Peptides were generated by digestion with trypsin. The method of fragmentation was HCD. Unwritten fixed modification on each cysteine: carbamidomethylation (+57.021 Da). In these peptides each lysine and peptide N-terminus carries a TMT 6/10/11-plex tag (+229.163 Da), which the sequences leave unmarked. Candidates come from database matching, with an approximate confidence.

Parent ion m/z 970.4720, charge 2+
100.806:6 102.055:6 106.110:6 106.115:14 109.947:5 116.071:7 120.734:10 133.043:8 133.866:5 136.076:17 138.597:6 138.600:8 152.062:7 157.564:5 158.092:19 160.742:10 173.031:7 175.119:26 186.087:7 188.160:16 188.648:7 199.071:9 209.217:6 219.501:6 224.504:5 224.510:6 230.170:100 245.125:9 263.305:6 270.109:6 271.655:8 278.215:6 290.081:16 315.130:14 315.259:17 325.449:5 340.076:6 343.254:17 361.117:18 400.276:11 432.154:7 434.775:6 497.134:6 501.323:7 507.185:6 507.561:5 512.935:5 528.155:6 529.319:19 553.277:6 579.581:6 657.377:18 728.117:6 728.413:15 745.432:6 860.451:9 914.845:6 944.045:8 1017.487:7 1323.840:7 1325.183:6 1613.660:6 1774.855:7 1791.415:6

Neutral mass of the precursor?
1938.929 Da = 2 × (m/z − 1.00728).

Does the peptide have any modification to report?
None.

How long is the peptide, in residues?
It contains 15 residues.

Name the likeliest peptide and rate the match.
  LGEQACEAIANEYSR (very strong)

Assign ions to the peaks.
y1 = 175.119, b1 = 343.254, b2 = 400.276, b3 = 529.319, b4 = 657.377, b5 = 728.413, b7 = 1017.487, y1-NH3 = 158.092, y2-NH3 = 245.125, a1 = 315.259, a3 = 501.323, int GEQ = 315.130, int ACE = 361.117, int ACEA = 432.154, E immonium = 102.055, C(cam) immonium = 133.043, Y immonium = 136.076, tag ion = 230.170

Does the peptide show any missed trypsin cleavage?
Zero missed sites.